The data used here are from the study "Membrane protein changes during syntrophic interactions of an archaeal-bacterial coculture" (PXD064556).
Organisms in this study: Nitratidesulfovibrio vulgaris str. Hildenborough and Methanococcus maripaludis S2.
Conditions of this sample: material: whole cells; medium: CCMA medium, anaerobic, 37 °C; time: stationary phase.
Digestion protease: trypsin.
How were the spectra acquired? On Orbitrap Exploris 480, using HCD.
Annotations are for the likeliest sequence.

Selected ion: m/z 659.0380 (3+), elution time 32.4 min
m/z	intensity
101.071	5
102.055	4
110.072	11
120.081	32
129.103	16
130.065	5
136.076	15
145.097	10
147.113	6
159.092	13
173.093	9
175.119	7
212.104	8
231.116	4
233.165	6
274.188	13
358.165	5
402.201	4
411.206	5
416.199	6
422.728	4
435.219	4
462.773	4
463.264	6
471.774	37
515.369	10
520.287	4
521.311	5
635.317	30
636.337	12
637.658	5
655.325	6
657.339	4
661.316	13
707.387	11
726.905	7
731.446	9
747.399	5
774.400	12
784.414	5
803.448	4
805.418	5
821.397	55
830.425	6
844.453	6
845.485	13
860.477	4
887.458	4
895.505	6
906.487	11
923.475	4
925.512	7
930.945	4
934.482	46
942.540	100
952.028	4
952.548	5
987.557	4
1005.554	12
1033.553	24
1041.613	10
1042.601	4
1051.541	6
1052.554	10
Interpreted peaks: Imm-Y 136.076, Imm-W 159.092, y1 175.119, PN internal 212.104, y2 274.188, b6-H2O^2 402.201, b6^2 411.206, y8-H2O^2 462.773, y8-NH3^2 463.264, y8^2 471.774, y4 515.369, b4 520.287, y9^2 521.311, b5 635.317, y6 731.446, b6 821.397, y7 845.485, a7 906.487, y8-NH3 925.512, b7 934.482, y8 942.540, a8 1005.554, b8 1033.553, y9 1041.613
Peptide call: RSYIDWIVPNTDLKVR
Estimated confidence: confident, 99%
Competing matches: none found
Modified residues: none; Monoisotopic mass: 1974.0687 Da; Precursor mass error: +11.9 ppm; Matched intensity: 62%; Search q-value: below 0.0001; Order not shown by the fragments: R1-I4, T11-D12, L13-K14
Apparently also in the isolation window: RFMPELFGSEFDQIKK/3 at m/z 658.01, with y1 147.113, b3 435.219, b5 661.316, b6 774.400, y9 1051.541